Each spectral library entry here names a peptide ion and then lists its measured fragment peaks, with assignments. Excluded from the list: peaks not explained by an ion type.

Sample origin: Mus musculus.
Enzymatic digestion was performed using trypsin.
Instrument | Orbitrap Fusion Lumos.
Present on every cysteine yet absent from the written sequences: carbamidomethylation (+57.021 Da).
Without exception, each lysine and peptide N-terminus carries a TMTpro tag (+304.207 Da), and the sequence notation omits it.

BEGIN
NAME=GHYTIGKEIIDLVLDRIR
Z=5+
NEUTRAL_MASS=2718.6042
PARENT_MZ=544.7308
110.072 : 0.903 "immonium H" | 136.076 : 1.000 "immonium Y" | 175.120 : 0.166 "y1" | 222.657 : 0.191 "y3^2" | 250.152 : 0.374 "b2^2" |
305.216 : 0.115 "whole tag" | 331.684 : 0.117 "b3^2" | 362.237 : 0.377 "b1" | 373.204 : 0.152 "b4-18^2" | 382.210 : 0.148 "b4^2" |
442.786 : 0.312 "y7^2" | 444.310 : 0.111 "y3" | 471.303 : 0.155 "a2" | 499.298 : 0.735 "b2" | 556.846 : 0.110 "y9^2" |
615.384 : 0.194 "y13^3" | 619.378 : 0.120 "internal-GKE" | 655.395 : 0.097 "y5-17" | 672.417 : 0.083 "y5" | 686.763 : 0.089 "y15^3" |
741.115 : 0.104 "y16^3" | 981.589 : 0.072 "y8-18" | 982.579 : 0.080 "y8-17" | 1095.654 : 0.095 "y9-17" | 1112.682 : 0.070 "y9"
END
How sure: firm, 99%

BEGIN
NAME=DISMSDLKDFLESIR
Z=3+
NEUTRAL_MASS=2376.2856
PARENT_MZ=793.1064
104.053 : 0.073 "immonium M" | 120.081 : 0.175 "immonium F" | 173.130 : 0.093 "internal-IS-28" | 175.120 : 0.388 "y1" | 201.124 : 0.068 "internal-IS" |
305.215 : 0.140 "whole tag" | 375.238 : 0.234 "y3" | 420.241 : 0.375 "b1" | 504.280 : 0.135 "y4" | 533.327 : 0.106 "b2" |
617.359 : 0.094 "y5" | 620.367 : 0.151 "b3" | 712.930 : 0.183 "y9^2" | 764.428 : 1.000 "y6" | 807.438 : 0.109 "b9^2" |
879.464 : 0.209 "y7" | 953.465 : 0.216 "b6" | 979.535 : 0.157 "y14^2"
END
How sure: firm, 99%

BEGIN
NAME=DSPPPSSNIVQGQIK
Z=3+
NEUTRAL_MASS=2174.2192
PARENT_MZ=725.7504
101.072 : 0.110 "immonium Q" | 305.214 : 0.200 "whole tag" | 314.148 : 0.096 "internal-QGQ" | 420.244 : 0.263 "b1" | 451.322 : 1.000 "y1" |
483.221 : 0.075 "internal-PPSSN" | 489.265 : 0.221 "b2-18" | 507.276 : 0.985 "b2" | 564.406 : 0.420 "y2" | 580.274 : 0.105 "internal-PPPSSN" |
586.319 : 0.185 "b3-18" | 604.331 : 0.279 "b3" | 692.466 : 0.185 "y3" | 701.386 : 0.075 "b4" | 749.487 : 0.516 "y4" |
777.455 : 0.158 "y12-18^2" | 860.517 : 0.203 "y5-17" | 877.549 : 0.239 "y5" | 885.472 : 0.153 "b6" | 954.491 : 0.170 "b7-18" |
972.497 : 0.101 "b7" | 976.615 : 0.127 "y6" | 1086.545 : 0.430 "b8"
END
How sure: firm, 99%